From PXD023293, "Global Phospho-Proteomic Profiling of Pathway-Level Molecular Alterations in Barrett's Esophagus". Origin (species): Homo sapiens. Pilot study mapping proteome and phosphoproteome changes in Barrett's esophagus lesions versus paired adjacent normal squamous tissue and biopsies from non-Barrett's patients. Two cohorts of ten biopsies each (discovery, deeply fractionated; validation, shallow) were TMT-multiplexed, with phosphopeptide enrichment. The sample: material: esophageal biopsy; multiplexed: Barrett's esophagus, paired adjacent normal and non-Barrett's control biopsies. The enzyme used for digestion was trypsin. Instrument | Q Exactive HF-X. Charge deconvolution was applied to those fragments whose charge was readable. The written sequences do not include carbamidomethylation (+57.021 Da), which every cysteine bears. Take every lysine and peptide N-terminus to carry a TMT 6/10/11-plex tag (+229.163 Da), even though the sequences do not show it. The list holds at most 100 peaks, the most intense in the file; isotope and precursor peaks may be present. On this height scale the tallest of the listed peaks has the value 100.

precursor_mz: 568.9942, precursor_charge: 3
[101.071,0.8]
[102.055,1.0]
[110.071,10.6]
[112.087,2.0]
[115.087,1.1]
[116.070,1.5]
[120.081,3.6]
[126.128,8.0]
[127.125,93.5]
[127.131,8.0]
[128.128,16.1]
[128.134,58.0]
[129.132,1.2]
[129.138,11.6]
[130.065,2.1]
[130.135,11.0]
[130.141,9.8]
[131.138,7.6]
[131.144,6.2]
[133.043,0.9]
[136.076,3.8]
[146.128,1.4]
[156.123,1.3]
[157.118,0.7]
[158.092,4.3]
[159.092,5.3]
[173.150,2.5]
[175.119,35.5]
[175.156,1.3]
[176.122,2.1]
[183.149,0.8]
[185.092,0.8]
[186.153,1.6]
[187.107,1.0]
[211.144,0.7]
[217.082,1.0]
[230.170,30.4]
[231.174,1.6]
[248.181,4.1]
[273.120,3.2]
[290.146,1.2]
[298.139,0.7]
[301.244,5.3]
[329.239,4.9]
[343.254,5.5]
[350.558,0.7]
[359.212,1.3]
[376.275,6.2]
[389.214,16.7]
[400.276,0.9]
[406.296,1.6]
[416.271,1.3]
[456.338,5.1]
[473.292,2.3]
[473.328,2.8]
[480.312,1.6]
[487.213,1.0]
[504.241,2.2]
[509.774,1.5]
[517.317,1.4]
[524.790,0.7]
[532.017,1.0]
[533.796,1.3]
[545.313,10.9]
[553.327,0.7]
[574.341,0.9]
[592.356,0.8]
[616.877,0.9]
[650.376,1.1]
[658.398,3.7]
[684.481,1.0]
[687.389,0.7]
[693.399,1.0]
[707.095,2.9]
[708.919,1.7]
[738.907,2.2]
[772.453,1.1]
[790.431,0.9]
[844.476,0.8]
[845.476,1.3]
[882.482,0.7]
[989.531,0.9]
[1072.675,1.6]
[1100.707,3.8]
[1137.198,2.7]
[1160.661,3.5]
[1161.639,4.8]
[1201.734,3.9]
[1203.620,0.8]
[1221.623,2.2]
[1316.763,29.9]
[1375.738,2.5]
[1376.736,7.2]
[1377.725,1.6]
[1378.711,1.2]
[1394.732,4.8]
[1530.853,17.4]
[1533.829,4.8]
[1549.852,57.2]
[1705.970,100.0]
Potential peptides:
1) VSELWKDVDR 99%
Mods: only the fixed ones
Calculated monoisotopic mass: 1703.9612 Da
Matched intensity: 61%
Bond coverage: 9 of 9
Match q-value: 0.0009
Fragment assignments: 175.119 [y(1)]; 290.146 [y(2)]; 389.214 [y(3)]; 504.241 [y(4)]; 1160.661 [y(7)]; 1376.736 [y(9)]; 329.239 [b(1)]; 416.271 [b(2)]; 545.313 [b(3)]; 658.398 [b(4)]; 844.476 [b(5)]; 1201.734 [b(6)]; 1316.763 [b(7)]; 1530.853 [b(9)]; 158.092 [y(1)-NH3]; 273.120 [y(2)-NH3]; 487.213 [y(4)-NH3]; 650.376 [b(7)-NH3(2+)]; 301.244 [a(1)]; 517.317 [a(3)]; 687.389 [internal-KDVD]; 772.453 [internal-LWKD]; 102.055 [E immonium]; 112.087 [R-NH3 immonium]; 159.092 [W immonium]; 230.170 [tag ion]; 126.128 [reporter]; 127.125 [reporter]; 127.131 [reporter]; 128.128 [reporter]; 128.134 [reporter]; 129.132 [reporter]; 129.138 [reporter]; 130.135 [reporter]; 130.141 [reporter]; 131.138 [reporter]; 131.144 [reporter]; 176.122 [y(1)+i]; 231.174 [tag ion+i]